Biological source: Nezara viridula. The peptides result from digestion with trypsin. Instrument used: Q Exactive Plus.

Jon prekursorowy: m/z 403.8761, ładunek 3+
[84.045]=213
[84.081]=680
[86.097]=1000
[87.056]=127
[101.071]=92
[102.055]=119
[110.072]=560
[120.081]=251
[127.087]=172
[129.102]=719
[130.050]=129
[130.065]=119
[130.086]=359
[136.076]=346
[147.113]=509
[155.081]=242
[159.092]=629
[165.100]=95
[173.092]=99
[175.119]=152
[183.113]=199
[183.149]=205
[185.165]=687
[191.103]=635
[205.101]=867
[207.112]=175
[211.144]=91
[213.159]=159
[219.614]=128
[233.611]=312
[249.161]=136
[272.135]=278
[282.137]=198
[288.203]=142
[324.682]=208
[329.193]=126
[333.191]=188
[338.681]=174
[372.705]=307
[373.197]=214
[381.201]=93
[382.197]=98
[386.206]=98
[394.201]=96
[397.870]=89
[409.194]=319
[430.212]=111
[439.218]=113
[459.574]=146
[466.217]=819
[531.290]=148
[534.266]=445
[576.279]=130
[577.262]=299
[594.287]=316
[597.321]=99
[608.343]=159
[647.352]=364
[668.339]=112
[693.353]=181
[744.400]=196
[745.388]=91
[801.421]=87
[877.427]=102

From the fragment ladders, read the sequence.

The precursor has m/z 403.8761 and charge 3+, which gives a neutral mass of 1208.606 Da.

y series | from C-terminus | start H2O + H+ (19.018):
y1 147.113: +128.095 = K
y2 333.191: +186.078 = W
y4 534.266: +201.075 = a gap that fits N + S (order open)
y5 647.352: +113.086 = L/I
y6 744.400: +97.048 = P
y7 801.421: +57.021 = G
Whole peptide (MH+) minus the last y ion: 408.19 = a stretch that the mass alone does not identify

b series read N-terminus first; origin at a proton (1.007):
b2 272.135: +271.128 = a gap that fits D + R (order open)
b3 409.194: +137.059 = H
b4 466.217: +57.023 = G
b(n) 877.427: +411.210 = a stretch that the mass alone does not identify
The whole peptide (MH+ - H2O) lies 314.18 above the last b ion, matching a gap that fits K + W (order open)

So far the sequence reads <271.128>HGPL<201.075>WK, with masses in place of the unread parts. L = Leu or Ile.

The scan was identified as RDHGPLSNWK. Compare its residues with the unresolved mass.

271.128: RD, 271.128 by calculation
201.075: SN, 201.075 by calculation
Total: 1208.605 Da calculated, 1208.606 Da from the precursor.

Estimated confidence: firm
Peak labels: 86.097 = imm(L/I), 205.101 = b3(2+), 466.217 = b4, 129.102 = y1-H2O, 84.081 = imm(K-NH3), 159.092 = imm(W), 110.072 = imm(H), 147.113 = y1, 534.266 = y4, 647.352 = y5, 130.086 = y1-NH3, 409.194 = b3, 233.611 = b4(2+), 372.705 = y6(2+), 272.135 = b2, 155.081 = internal GP, 183.149 = internal PL-CO, 282.137 = b5(2+), 744.400 = y6, 333.191 = y2, 338.681 = b6(2+), 127.087 = internal GP-CO, 87.056 = imm(N), 439.218 = b8(2+), 430.212 = y3-NH3, 877.427 = b8, 382.197 = b7(2+), 381.201 = a3, 211.144 = internal PL, 397.870 = p-H2O(3+), 801.421 = y7